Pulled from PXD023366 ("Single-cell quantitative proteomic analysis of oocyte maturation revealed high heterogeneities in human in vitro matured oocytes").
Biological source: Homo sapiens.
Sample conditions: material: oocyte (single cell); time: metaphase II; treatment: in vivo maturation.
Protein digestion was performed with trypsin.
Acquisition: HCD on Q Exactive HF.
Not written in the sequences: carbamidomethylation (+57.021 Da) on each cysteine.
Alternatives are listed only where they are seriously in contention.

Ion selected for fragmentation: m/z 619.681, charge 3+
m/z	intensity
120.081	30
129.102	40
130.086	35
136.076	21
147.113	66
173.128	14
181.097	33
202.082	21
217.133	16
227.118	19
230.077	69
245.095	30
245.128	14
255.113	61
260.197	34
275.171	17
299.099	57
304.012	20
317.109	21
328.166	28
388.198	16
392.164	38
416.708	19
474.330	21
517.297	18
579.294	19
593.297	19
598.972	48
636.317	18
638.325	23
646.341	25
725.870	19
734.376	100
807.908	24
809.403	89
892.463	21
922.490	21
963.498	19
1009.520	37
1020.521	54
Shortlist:
1. LGAQSVYHLHIHVLGGR [weak]
2. SSLPPVLGTESDATVKKK [very weak]
Another sequence also explains some of the peaks.
Precursor neutral mass: 1856.021 Da
Matched peaks, assuming the first: imm(Y) at 136.076
Probably co-isolated: NDSIYEELQK (2+), giving y1 at 147.113 | b2 at 230.077 | y2 at 275.171 | b3 at 317.109 | y4 at 517.297 | y5 at 646.341 | y6 at 809.403 | y7 at 922.490 | y8 at 1009.520